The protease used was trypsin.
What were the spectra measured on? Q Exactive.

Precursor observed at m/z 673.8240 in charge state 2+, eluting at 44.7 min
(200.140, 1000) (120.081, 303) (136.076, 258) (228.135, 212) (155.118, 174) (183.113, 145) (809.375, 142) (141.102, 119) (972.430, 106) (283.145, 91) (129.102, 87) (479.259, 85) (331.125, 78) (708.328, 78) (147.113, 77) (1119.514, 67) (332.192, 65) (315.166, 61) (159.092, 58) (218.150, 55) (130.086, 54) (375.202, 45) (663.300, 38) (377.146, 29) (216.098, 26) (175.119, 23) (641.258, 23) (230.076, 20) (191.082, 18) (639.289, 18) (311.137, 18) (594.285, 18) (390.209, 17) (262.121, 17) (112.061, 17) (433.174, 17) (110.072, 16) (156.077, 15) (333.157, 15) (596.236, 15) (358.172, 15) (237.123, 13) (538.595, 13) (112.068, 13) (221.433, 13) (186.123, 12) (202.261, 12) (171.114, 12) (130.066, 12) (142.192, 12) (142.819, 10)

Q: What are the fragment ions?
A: {"147.113": "y1", "218.150": "y2", "332.192": "y3", "479.259": "y4", "594.285": "y5", "708.328": "y6", "809.375": "y7", "972.430": "y8", "1119.514": "y9", "228.135": "b2", "375.202": "b3", "129.102": "y1-H2O", "130.086": "y1-NH3", "315.166": "y3-NH3", "358.172": "b3-NH3", "200.140": "a2", "216.098": "internal TN", "230.076": "internal ND", "283.145": "internal FY-CO", "311.137": "internal FY", "331.125": "internal TND", "333.157": "internal FNA", "377.146": "internal NDF", "120.081": "imm(F)", "136.076": "imm(Y)"}

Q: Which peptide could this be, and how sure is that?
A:
* NIFYTNDFNAK: near certain

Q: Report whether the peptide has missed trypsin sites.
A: Count: 0.